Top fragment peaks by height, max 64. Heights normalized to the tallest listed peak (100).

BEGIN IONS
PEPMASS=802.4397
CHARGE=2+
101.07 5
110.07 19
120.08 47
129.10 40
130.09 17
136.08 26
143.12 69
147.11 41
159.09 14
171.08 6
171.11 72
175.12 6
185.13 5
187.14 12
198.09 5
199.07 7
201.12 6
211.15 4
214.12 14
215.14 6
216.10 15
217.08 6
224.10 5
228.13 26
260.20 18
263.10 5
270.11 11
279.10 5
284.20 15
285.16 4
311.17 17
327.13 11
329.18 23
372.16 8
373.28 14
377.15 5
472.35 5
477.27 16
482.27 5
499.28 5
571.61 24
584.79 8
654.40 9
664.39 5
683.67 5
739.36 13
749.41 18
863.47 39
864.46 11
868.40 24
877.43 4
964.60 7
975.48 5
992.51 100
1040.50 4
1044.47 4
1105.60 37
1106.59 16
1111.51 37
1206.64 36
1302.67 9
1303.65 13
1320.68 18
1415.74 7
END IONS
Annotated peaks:
- y8, 992.51
- b2, 171.11
- a2, 143.12
- y1, 147.11
- y1-H2O, 129.10
- y7, 863.47
- y9, 1105.60
- y10, 1206.64
- LN internal, 228.13
- LNT internal, 329.18
- y2, 260.20
- y11, 1320.68
- y1-NH3, 130.09
- LNT-H2O internal, 311.17
- NT internal, 216.10
- b3, 284.20
- y3, 373.28
- y11-NH3, 1303.65
- TL-CO internal, 187.14
- y11-H2O, 1302.67
- TL internal, 215.14
- NT-H2O internal, 198.09
- M(diox)V internal, 263.10
- b5, 499.28
- NM(diox)V internal, 377.15
- y8-NH3, 975.48
- y4, 472.35
- b5-NH3, 482.27
Sequence: AVLNTLENNM(diox)VLLK
Assignment confidence: 0.90
PTMs: dioxidation on M10
Precursor mass error: -0.2 ppm
Cleavages seen: 10 of 13
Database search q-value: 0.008
Protein: Acetyl-CoA carboxylase, putative (Tb08.10K10.720, Q57YR7)
Taxon: Trypanosoma brucei
Residues the ladder does not order: A1-V2, N8-M10

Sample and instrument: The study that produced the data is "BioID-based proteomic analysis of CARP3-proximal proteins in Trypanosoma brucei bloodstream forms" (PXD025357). The sample was taken from Trypanosoma brucei. Experimental condition: material: cells; time: bloodstream form. Digest: trypsin. The mass spectrometer used for acquisition was Q Exactive. The peak lists were processed by MaxQuant, which moves fragments of known charge to their 1+ m/z.